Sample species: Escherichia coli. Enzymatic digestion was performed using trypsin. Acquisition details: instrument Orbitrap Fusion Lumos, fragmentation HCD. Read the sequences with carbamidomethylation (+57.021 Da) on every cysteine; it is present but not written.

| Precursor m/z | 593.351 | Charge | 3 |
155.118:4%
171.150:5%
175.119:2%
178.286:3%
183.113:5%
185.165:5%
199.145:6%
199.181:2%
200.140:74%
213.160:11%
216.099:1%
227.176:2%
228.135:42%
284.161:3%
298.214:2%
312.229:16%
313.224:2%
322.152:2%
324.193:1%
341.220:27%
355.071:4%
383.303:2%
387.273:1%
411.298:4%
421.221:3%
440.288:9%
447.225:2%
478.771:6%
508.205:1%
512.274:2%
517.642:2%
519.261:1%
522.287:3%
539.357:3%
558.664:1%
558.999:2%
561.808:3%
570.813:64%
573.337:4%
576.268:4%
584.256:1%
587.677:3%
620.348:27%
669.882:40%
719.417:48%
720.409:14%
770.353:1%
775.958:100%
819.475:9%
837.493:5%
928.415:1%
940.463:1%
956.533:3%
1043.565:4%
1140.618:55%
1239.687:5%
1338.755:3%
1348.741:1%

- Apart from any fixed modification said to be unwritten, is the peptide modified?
  No, none.

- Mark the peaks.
  VV-CO internal = 171.150 | y1 = 175.119 | LV-CO internal = 185.165 | VV internal = 199.145 | IL-CO internal = 199.181 | a2 = 200.140 | LV internal = 213.160 | IL internal = 227.176 | b2 = 228.135 | VPS internal = 284.161 | VVV internal = 298.214 | LVV internal = 312.229 | a3 = 313.224 | PSH internal = 322.152 | b3-NH3 = 324.193 | b3 = 341.220 | y3 = 387.273 | LVVV internal = 411.298 | VPSH internal = 421.221 | b4 = 440.288 | y8^2 = 478.771 | y14^3 = 517.642 | y9^2 = 522.287 | b5 = 539.357 | y10-H2O^2 = 561.808 | y10^2 = 570.813 | y5 = 573.337 | prec-NH3^3 = 587.677 | y11^2 = 620.348 | y12^2 = 669.882 | y13^2 = 719.417 | y6 = 720.409 | y14^2 = 775.958 | y7 = 819.475 | y8 = 956.533 | y9 = 1043.565 | y10 = 1140.618 | y11 = 1239.687 | y12 = 1338.755

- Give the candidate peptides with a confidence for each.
  NILVVVPSHVFGEVLR
Confidence: firm